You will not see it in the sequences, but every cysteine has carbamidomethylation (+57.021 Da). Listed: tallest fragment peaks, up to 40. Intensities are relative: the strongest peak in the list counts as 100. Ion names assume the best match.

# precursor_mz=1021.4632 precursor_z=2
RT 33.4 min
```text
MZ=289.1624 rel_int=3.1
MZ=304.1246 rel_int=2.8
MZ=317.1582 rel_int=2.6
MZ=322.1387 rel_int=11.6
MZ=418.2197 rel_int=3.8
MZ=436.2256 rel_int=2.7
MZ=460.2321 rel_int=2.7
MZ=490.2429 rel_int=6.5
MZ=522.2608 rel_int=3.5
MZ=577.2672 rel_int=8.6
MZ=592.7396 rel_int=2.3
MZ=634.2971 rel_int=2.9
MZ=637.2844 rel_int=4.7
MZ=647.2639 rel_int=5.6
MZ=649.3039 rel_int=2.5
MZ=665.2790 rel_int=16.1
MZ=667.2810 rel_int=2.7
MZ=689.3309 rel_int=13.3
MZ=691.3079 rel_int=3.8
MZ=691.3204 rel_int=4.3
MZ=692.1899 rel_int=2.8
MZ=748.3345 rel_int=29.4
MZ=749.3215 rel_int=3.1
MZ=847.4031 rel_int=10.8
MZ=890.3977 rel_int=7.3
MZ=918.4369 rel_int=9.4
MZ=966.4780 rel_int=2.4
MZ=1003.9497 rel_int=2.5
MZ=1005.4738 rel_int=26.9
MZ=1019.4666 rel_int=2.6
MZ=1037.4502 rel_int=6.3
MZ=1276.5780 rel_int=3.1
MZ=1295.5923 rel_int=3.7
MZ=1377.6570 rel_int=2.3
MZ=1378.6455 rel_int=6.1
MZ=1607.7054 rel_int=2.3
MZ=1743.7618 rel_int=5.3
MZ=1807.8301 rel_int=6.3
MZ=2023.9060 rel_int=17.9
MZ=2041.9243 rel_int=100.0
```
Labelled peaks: 1005.4738 = b9, 1037.4502 = y8, 2041.9243 = p
Peptide: CQVHAAPQIDWEAM(+15.99)VDR
ID confidence: low, 60%

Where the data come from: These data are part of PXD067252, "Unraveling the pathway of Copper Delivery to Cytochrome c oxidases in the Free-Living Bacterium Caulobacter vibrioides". Organism: Caulobacter vibrioides NA1000. Digestion of the proteins employed trypsin. MS used: timsTOF Pro.